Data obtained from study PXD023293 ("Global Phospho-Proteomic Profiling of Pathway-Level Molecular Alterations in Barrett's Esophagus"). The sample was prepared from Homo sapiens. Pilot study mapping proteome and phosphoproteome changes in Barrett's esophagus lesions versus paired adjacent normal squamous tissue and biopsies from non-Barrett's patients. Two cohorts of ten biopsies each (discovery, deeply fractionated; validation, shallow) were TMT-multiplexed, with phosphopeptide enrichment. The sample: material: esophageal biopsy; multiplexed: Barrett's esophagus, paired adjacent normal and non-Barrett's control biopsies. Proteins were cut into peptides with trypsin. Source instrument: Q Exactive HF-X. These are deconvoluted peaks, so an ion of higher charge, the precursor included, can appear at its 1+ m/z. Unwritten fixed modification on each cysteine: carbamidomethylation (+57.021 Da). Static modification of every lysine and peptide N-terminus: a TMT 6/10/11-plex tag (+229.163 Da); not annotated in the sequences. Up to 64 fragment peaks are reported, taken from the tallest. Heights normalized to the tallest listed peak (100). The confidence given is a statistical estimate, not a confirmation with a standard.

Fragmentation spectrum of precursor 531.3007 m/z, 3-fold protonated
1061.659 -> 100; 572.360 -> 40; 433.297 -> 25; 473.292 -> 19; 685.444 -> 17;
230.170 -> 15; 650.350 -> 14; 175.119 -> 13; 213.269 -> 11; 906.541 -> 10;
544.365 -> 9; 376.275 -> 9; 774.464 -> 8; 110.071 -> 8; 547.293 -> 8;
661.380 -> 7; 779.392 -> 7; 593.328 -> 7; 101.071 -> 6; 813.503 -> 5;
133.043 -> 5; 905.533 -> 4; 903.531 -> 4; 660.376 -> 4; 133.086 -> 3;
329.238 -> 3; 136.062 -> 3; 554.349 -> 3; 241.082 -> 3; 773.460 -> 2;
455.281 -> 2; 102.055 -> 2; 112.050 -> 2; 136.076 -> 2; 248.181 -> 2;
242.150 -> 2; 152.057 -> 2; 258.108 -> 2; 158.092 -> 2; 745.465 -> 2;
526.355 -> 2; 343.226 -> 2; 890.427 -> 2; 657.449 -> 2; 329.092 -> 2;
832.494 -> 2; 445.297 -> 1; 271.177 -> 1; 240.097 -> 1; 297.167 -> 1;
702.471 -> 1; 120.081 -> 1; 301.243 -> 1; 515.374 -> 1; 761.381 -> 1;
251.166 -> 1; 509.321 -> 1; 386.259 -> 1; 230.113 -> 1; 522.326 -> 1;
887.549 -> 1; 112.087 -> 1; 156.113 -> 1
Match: VGSVLQEGCGK [99%]
Modified residues: only the fixed ones
Elemental formula: C62[13C]8H120N16[15N]2O21S
Calculated monoisotopic mass: 1590.8805 Da
Precursor error: -0.2 ppm
Share of listed intensity explained: 47%
Backbone bonds with an ion: 10 of 10
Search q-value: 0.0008
Protein: Succinate dehydrogenase [ubiquinone] flavoprotein subunit, mitochondrial (SDHA, P31040)
Ion assignments: 101.071 (Q immonium), 102.055 (E immonium), 133.043 (C(cam) immonium), 230.170 (cleaved tag), 297.167 (y3^2), 301.243 (a1), 329.238 (b1), 376.275 (y1), 386.259 (b2), 433.297 (y2), 445.297 (a3), 455.281 (b3-H2O), 473.292 (b3), 544.365 (a4), 554.349 (b4-H2O), 572.360 (b4), 593.328 (y3), 650.350 (y4), 657.449 (a5), 685.444 (b5), 761.381 (y5-H2O), 779.392 (y5), 813.503 (b6), 890.427 (y6-NH3)